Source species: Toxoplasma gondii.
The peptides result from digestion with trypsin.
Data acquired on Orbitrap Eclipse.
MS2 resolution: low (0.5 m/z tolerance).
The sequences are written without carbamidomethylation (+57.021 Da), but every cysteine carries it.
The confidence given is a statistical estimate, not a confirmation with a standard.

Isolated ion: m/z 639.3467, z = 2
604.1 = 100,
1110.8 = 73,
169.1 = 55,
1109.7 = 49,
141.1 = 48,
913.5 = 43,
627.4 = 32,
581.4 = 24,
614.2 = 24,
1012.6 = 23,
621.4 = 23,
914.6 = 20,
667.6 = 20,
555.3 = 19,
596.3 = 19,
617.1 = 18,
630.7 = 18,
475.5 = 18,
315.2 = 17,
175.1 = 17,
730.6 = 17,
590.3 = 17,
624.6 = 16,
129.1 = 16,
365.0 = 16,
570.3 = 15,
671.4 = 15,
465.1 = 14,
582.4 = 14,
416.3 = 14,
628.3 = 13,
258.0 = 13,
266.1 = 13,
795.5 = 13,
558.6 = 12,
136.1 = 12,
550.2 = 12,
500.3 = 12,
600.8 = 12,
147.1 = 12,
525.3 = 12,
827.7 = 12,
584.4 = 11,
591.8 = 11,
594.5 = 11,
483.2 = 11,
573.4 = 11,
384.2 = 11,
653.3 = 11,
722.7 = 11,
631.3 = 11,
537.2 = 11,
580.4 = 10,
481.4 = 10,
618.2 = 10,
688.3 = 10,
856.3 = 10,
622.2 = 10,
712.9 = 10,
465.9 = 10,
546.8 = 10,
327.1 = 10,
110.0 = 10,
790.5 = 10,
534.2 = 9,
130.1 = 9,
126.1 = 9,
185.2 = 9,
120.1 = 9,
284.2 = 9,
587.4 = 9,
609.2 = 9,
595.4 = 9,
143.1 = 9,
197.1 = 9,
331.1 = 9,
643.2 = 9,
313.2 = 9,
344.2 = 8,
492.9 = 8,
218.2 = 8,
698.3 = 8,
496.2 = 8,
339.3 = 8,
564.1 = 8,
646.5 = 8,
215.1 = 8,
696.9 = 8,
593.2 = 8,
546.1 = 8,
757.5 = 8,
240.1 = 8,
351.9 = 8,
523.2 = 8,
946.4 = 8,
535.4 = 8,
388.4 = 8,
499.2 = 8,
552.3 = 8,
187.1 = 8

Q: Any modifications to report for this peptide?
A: The answer is no.

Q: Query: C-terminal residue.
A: Residue: lysine (K).

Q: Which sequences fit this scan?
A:
1) APPVSQAPNTPAK 99%

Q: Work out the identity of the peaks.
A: y12^2 (604.1), b2 (169.1), y11 (1109.7), a2 (141.1), y9 (913.5), y6 (627.4), y10 (1012.6), y9 iso1 (914.6), y11^2 (555.3), precursor-18^2 (630.7), y3 (315.2), y4 (416.3), y6 iso1 (628.3), b3 (266.1), y1 (147.1), b6 (580.4), y2 (218.2), y7 (698.3), b10-17 (946.4), a6 (552.3)

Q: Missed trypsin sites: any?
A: The peptide contains none.

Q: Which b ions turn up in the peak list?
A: b2, b3 and b6.

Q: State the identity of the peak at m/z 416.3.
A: The signal at m/z 416.3 corresponds to y4, namely the last 4 residues (TPAK), charge 1+.

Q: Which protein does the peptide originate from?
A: Uncharacterized protein (TGME49_320030, A0A125YRH1), residues 288 to 300.